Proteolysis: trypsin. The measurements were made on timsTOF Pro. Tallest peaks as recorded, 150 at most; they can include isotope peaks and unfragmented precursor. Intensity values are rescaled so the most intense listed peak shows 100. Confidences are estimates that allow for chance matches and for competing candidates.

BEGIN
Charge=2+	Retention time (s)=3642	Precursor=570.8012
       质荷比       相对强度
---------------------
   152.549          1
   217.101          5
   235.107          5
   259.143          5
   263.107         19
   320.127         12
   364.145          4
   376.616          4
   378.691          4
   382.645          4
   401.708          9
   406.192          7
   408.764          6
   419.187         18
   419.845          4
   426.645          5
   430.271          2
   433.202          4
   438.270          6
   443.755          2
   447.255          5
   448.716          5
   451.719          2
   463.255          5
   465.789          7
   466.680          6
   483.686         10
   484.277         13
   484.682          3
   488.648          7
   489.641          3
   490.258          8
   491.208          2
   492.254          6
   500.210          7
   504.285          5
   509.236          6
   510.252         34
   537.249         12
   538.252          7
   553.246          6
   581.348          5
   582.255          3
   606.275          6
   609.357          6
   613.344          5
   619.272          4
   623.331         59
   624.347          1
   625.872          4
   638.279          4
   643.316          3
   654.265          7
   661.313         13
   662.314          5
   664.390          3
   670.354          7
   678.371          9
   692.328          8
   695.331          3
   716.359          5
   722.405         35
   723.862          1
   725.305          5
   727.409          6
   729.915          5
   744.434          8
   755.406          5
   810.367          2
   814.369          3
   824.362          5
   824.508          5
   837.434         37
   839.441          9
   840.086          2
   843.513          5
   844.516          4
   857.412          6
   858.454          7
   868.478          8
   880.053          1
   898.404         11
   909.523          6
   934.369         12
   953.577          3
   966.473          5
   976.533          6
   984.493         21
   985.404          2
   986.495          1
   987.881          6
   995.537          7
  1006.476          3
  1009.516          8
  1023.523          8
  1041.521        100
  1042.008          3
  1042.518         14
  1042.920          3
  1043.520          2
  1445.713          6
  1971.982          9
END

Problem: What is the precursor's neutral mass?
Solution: 1139.588 Da, where the mass equals 2 times (m/z − 1.00728).

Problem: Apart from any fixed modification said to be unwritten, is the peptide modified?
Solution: Nope.

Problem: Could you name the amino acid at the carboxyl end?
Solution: Lysine [K].

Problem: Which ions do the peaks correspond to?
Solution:
510.252	y4
623.331	y5
722.405	y6
837.434	y7
984.493	y8
1041.521	y9
419.187	b4
966.473	y8-H2O
1023.523	y9-H2O
613.344	b6-H2O
364.145	int YEA
406.192	int LYE
1042.518	y9 isotope
1043.520	y9 2nd isotope

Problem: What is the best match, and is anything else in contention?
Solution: VGFDVLYEAK
Match probability: 99%

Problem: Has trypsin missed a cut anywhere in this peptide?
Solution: Zero.

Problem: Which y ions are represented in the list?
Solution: y4, y5, y6, y7, y8 and y9.

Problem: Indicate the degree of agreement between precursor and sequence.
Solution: m/z (calc) = 570.8004; error = +1.4 ppm.